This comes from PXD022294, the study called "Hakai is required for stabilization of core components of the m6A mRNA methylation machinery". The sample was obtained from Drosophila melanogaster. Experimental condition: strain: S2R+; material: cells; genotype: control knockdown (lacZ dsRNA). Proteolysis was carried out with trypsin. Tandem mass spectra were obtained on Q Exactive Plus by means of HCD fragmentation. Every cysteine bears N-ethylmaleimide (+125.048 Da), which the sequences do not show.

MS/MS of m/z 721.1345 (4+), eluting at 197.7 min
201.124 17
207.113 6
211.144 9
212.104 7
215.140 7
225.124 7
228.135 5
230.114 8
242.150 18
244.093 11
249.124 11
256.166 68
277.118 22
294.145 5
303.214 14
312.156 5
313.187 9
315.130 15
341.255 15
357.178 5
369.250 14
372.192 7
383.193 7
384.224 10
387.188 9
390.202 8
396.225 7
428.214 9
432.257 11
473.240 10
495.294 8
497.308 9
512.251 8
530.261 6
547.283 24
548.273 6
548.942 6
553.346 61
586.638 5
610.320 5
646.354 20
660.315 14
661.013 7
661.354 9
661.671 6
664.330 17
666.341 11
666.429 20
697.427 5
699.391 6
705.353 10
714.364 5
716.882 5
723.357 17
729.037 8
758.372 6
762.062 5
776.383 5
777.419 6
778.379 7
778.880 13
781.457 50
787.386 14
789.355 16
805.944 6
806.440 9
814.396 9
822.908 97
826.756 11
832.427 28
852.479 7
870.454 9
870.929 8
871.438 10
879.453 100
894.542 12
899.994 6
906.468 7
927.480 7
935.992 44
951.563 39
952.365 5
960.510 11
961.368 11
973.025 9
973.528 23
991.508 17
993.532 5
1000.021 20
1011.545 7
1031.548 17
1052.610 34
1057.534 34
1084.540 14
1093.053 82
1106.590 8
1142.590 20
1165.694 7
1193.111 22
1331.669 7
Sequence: IAALQTVADQLIAQNHYASNLVDEKR (secure, 99%)
Modified residues: none; Precursor error: -0.2 ppm; Explained intensity: 61%; Bond coverage: 19 of 25; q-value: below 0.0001; Organism: Drosophila melanogaster; Precursor neutral mass: 2880.509 Da
What each peak is: y2 303.214, y3 432.257, y4 547.283, y5 646.354, y8 960.510, y9 1031.548, y11 1331.669, y11++ 666.341, y12++ 723.357, y13++ 787.386, y14++ 822.908, y14+++ 548.942, y15++ 879.453, y15+++ 586.638, y16++ 935.992, y17++ 1000.021, y18++ 1057.534, y18+++ 705.353, y19++ 1093.053, y19+++ 729.037, y20++ 1142.590, y20+++ 762.062, y21++ 1193.111, b3 256.166, b4 369.250, b5 497.308, b7 697.427, b10 1011.545, y4-NH3 530.261, y13-H2O++ 778.379, y13-NH3++ 778.880, y14-NH3++ 814.396, y15-NH3++ 870.929, y16-NH3++ 927.480, y17-NH3++ 991.508, y19-NH3++ 1084.540, b10-H2O 993.532, a4 341.255, parent-NH3++++ 716.882, TV internal 201.124, QT-H2O internal 212.104, NL internal 228.135, QT internal 230.114, LQ internal 242.150, DQ internal 244.093, ALQ internal 313.187, ADQ internal 315.130, DQL internal 357.178, AALQ internal 384.224, TVAD internal 387.188, ADQL internal 428.214, y15-NH3++ M+1 871.438
Looks chimeric with: EFLTGIDLPPAIR, charge 2, m/z 721.40; its peaks: b2 277.118, b3 390.202, b5 548.273, y5 553.346, b6 661.354, y6 666.429, b7 776.383, y7 781.457, y8 894.542, y9 951.563, y10 1052.610, y11 1165.694